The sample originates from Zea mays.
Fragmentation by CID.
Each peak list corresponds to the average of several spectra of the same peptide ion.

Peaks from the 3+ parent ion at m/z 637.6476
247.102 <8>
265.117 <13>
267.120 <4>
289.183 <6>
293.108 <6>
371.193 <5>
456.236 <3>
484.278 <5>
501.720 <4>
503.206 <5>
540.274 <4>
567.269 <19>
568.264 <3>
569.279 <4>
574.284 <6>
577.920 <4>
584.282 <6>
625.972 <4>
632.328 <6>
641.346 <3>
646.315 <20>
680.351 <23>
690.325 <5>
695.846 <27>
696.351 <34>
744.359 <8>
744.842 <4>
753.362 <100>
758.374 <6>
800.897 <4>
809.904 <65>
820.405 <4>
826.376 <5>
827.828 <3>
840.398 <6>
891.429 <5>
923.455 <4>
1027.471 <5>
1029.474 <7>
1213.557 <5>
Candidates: {"EYLDVRPDGWLDYAAK": 0.99}
PTMs: none; Formula: C88H127N21O27; Bond coverage: 10 of 15
Peak assignments:
247.102 <8> ?
265.117 <13> a2
267.120 <4> ?
289.183 <6> y3
293.108 <6> b2
371.193 <5> int. DVR
456.236 <3> ?
484.278 <5> int. LDVR
501.720 <4> ?
503.206 <5> b4-H2O
540.274 <4> y14^3
567.269 <19> y5
568.264 <3> y10^2
569.279 <4> ?
574.284 <6> ?
577.920 <4> ?
584.282 <6> ?
625.972 <4> ?
632.328 <6> ?
641.346 <3> ?
646.315 <20> y11^2
680.351 <23> y6
690.325 <5> ?
695.846 <27> y12^2
696.351 <34> y12^2 iso1
744.359 <8> y13-H2O^2
744.842 <4> y13-NH3^2
753.362 <100> y13^2
758.374 <6> b6-H2O
800.897 <4> y14-H2O^2
809.904 <65> y14^2
820.405 <4> ?
826.376 <5> ?
827.828 <3> ?
840.398 <6> ?
891.429 <5> y15^2
923.455 <4> y8
1027.471 <5> b9-H2O
1029.474 <7> ?
1213.557 <5> b10-H2O